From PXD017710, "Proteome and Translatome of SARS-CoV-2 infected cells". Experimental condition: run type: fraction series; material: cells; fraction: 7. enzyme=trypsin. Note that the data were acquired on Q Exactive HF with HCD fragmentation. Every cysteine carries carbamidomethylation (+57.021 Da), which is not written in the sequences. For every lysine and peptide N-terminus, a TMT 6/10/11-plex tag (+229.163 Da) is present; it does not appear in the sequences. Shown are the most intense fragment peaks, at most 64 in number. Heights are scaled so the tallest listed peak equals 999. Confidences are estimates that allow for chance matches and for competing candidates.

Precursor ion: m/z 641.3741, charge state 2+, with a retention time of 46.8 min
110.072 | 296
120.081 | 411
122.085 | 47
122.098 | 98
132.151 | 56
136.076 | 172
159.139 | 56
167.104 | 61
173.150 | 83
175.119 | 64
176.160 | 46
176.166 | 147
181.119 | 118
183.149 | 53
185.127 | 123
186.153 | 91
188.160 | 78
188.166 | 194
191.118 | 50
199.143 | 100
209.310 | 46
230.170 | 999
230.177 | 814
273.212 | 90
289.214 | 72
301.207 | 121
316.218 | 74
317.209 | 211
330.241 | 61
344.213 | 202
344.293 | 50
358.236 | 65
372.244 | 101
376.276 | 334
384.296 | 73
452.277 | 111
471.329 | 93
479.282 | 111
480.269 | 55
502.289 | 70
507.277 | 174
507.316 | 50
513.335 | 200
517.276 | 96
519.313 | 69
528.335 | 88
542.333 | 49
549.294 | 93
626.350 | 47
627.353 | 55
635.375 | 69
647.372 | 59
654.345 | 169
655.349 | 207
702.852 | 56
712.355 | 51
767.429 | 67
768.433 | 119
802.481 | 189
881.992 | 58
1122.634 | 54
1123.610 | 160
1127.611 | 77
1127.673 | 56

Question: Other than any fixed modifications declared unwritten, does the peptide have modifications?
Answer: No, there is none to report.

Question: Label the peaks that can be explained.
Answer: 376.28 (y1) | 507.32 (y2) | 635.38 (y4) | 301.21 (b1) | 372.24 (b2) | 519.31 (b3) | 647.37 (b4) | 273.21 (a1) | 120.08 (F immonium) | 230.17 (whole tag)

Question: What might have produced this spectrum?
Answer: AAFQGAMK (prob. 0.99)

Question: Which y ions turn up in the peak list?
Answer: y1, y2 and y4.

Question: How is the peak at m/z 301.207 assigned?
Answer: Identity of m/z 301.207: b1 - the first residue (A), charge 1+.

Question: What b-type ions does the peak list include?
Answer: b1, b2, b3 and b4.

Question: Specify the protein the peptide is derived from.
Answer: Retinoic acid-induced protein 1 (RAI1, Q7Z5J4), residues 1308 to 1315.